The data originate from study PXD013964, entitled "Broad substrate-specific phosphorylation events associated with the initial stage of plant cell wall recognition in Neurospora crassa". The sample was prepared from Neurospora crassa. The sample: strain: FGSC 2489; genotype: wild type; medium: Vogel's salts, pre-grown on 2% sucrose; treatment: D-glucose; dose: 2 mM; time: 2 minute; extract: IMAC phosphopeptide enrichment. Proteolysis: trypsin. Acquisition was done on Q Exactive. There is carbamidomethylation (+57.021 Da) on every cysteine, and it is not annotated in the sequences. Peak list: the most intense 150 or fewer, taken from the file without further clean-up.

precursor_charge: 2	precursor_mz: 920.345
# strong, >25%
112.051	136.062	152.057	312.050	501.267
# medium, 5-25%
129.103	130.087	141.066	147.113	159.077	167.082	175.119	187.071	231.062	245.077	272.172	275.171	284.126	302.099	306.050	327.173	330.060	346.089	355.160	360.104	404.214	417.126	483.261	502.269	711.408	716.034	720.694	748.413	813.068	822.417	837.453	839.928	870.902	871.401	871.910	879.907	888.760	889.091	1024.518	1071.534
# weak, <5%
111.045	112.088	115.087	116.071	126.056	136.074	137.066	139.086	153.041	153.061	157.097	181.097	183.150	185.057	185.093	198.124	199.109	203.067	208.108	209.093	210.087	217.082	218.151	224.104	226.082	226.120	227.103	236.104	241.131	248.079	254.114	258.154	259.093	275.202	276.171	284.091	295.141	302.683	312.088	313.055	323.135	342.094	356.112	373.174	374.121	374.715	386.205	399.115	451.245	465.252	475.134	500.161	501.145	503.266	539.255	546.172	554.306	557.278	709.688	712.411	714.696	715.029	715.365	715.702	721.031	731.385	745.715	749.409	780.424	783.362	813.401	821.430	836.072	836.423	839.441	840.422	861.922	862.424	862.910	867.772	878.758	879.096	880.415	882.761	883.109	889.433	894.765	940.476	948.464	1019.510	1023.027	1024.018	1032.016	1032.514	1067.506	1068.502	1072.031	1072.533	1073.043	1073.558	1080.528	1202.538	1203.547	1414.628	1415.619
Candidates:
  ADDDEEDDGS(ph)PIPEGAK (99%)
Elemental formula: C70H107N18O38P
Explained intensity: 31%
Cleavages seen: 10 of 16
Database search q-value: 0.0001
Protein: UBX domain-containing protein (NCU08955, V5INH4)
Position in protein: 59-75
Neutral mass: 1838.675 Da
Stretches of unproven order: A1-D2, E6-S10, P11-I12
Annotation: 129.103 = y_1-18, 130.087 = y_1-17, 147.113 = y_1, 159.077 = a_2, 187.071 = b_2, 218.151 = y_2, 275.171 = y_3, 284.091 = b_3-18, 284.126 = PEG internal, 302.099 = b_3, 342.094 = DDE-18 internal, 346.089 = DDD internal, 355.160 = PEGA internal, 356.112 = DEE-18 internal, 360.104 = DDE internal, 374.121 = DEE internal, 386.205 = y_4-18, 399.115 = b_4-18, 404.214 = y_4, 417.126 = b_4, 475.134 = DDDE internal, 483.261 = y_5-18, 501.267 = y_5, 502.269 = y_5+i, 546.172 = b_5, 711.408 = y_7, 712.411 = y_7+i, 780.424 = y_8-98, 837.453 = y_9-98, 1067.506 = y_11-98, 1068.502 = y_11-98+i